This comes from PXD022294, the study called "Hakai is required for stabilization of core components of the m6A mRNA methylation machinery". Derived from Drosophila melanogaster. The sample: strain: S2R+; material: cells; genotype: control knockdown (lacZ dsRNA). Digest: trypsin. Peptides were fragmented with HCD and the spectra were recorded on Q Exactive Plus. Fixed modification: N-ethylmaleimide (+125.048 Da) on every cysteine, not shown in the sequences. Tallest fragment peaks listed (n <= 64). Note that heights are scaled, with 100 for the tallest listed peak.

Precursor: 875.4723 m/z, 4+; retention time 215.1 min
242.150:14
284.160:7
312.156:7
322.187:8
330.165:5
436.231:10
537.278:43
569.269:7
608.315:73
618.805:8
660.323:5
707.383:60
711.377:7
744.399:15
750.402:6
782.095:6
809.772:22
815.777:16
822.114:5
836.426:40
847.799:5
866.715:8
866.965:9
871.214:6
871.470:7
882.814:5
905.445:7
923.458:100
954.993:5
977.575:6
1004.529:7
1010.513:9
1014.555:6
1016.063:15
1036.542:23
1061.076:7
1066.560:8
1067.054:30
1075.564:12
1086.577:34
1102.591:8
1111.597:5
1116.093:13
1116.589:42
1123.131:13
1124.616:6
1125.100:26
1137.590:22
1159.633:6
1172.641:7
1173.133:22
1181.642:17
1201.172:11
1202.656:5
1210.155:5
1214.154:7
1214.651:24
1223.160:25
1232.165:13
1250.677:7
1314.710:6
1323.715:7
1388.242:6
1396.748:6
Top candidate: QISELEFNHGVTLPSRDLLVLTLSEVATNFR
Probability: 99%
Other candidates: none found
Modified residues: none
Formula: C156H252N42O49
Monoisotopic mass: 3497.8518 Da
Explained intensity: 79%
Bond coverage: 16 of 30
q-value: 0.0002
Organism: Drosophila melanogaster
Neutral mass: 3497.860 Da
Interpreted peaks:
b2: 242.150
b3-17: 312.156
y2: 322.187
int. ISE: 330.165
y3: 436.231
y4: 537.278
b10-18^2: 569.269
y5: 608.315
b11-18^2: 618.805
y6: 707.383
b20^3: 750.402
y7: 836.426
p-17^4: 871.214
p-17^4 13C: 871.470
y8-18: 905.445
y8: 923.458
b18-17^2: 1010.513
y27^3: 1014.555
y18^2: 1016.063
y9: 1036.542
b19-18^2: 1066.560
b19-17^2: 1067.054
b19^2: 1075.564
y29^3: 1086.577
b20-18^2: 1116.093
b20-17^2: 1116.589
y20^2: 1123.131
b20^2: 1125.100
y10: 1137.590
b21-18^2: 1172.641
b21-17^2: 1173.133
b21^2: 1181.642
y22^2: 1201.172
b22-18^2: 1223.160
b22^2: 1232.165
y11: 1250.677
b24-17^2: 1323.715
b25-17^2: 1388.242
b25^2: 1396.748